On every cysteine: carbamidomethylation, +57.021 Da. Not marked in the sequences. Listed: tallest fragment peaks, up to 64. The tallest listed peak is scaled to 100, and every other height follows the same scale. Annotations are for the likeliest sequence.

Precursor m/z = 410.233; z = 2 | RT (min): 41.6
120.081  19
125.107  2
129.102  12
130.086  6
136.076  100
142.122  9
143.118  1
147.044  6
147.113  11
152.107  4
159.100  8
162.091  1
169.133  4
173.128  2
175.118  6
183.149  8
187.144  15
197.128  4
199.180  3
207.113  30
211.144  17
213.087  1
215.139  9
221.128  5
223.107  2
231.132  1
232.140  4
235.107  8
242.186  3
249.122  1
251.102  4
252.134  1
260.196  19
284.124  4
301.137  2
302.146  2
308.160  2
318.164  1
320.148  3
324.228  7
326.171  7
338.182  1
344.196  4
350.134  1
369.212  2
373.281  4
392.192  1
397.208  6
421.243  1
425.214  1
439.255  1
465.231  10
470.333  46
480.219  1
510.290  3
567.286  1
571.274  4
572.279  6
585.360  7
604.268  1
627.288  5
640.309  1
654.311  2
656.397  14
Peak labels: 147.113 [y1+ +K]; 260.196 [y2+ +L]; 373.281 [y3+ +L]; 470.333 [y4+ +P]; 585.360 [y5+ +D]; 656.397 [y6+ +A]; 235.107 [b2+ +YA]; 350.134 [b3+ +D]; 129.102 [y1-H2O+]; 130.086 [y1-NH3+]; 242.186 [y2-H2O+]; 207.113 [a2+]; 183.149 [internal PL-CO]; 211.144 [internal PL]; 213.087 [internal DP]; 284.124 [internal ADP]; 324.228 [internal PLL]; 326.171 [internal DPL]; 397.208 [internal ADPL]; 439.255 [internal DPLL]; 136.076 [imm Y]
Proposed peptide: YADPLLK
Estimated probability: 99%
Elemental formula: C39H62N8O11; Bonds covered: 6 of 6; Neutral mass: 818.451 Da

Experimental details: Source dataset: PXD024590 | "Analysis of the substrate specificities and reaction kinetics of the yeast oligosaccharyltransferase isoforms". Taxonomy: Saccharomyces cerevisiae. The sample: strain: BY4742 derivative; material: purified oligosaccharyltransferase complex; genotype: OST3 complex only (ost6 deletion, OST3 overexpression, OST4-1D4 tag); extract: tryptic peptides, EndoH deglycosylated. Proteins were digested with trypsin. Fragment spectra were generated by HCD and measured on Q Exactive.